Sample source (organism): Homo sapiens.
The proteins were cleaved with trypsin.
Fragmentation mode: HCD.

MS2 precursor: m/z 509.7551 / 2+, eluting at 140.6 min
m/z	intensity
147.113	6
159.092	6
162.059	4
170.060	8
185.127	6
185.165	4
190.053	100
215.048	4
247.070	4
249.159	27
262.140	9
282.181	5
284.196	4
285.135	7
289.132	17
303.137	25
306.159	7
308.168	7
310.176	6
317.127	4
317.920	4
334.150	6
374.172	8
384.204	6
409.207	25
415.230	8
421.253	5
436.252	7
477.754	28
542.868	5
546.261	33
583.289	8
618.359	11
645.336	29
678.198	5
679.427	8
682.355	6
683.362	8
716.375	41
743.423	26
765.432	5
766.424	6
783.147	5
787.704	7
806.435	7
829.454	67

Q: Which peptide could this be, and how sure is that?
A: [Acetyl]-M[Oxidation]LAVHFDK (99%)

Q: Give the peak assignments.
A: 147.113: y1 | 262.140: y2 | 409.207: y3 | 546.261: y4 | 645.336: y5 | 716.375: y6 | 829.454: y7 | 415.230: y7²⁺ | 190.053: b1 | 303.137: b2 | 374.172: b3 | 310.176: b3-CH4SO | 162.059: a1 | 477.754: p-CH4SO²⁺ | 185.127: internal LA | 284.196: internal LAV | 285.135: internal HF | 384.204: internal VHF | 421.253: internal LAVH

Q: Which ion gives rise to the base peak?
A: Ion b1 is the peak at m/z 190.053: the first residue (M), charge 1+.

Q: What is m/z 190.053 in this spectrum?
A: The peak at m/z 190.053 is assigned to b1, which represents the first residue (M), charge 1+.